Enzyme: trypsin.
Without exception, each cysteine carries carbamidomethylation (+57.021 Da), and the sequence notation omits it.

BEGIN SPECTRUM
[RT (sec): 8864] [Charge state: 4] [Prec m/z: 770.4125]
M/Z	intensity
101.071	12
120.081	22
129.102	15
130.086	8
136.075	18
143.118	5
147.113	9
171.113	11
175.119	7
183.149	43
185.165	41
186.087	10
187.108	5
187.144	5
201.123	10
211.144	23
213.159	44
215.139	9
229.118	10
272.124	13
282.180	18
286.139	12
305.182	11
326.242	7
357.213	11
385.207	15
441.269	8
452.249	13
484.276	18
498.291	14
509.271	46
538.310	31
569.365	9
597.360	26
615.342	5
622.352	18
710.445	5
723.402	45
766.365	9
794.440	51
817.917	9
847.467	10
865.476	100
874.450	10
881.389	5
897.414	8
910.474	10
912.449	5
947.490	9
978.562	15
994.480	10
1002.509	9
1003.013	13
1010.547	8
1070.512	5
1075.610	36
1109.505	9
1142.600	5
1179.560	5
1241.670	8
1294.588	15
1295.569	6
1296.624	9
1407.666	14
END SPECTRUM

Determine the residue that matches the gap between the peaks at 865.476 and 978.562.
The residue mass of leucine or isoleucine (L/I) is 113.084, which matches the gap of 113.086.

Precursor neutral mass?
The value is 3077.621 Da, the product of (m/z − 1.00728) and 4.

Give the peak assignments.
y1 +K (147.113) | y3 +GT (305.182) | y4 +F (452.249) | y5 +G (509.271) | y6 +I (622.352) | y7 +T (723.402) | y8 +A (794.440) | y9 +A (865.476) | y10 +L (978.562) | y11 +P (1075.610) | y11^2 (538.310) | b2 +VL (213.159) | b3 +L (326.242) | b4 +D (441.269) | b5 +G (498.291) | b6 +V (597.360) | b7 +I (710.445) | b10 +DGQ (1010.547) | b16^2 (817.917) | b17^2 +L (874.450) | b20^2 +AGQ (1002.509) | y1-H2O (129.102) | y1-NH3 (130.086) | y9-H2O (847.467) | a2 (185.165) | a6 (569.365) | int. IG-CO (143.118) | int. IG (171.113) | int. PL-CO (183.149) | int. GQ (186.087) | int. TI-CO (187.144) | int. LD-CO (201.123) | int. PL (211.144) | int. TI (215.139) | int. LD (229.118) | int. DGV (272.124) | int. PLA (282.180) | int. LDG (286.139) | int. LAAT (357.213) | int. LDGV (385.207) | immonium Q (101.071) | immonium F (120.081) | b20^2+i (1003.013)

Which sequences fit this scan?
#1 VLLDGVIDGQLDGAHMLAGQPLAATIGFGTK (99%)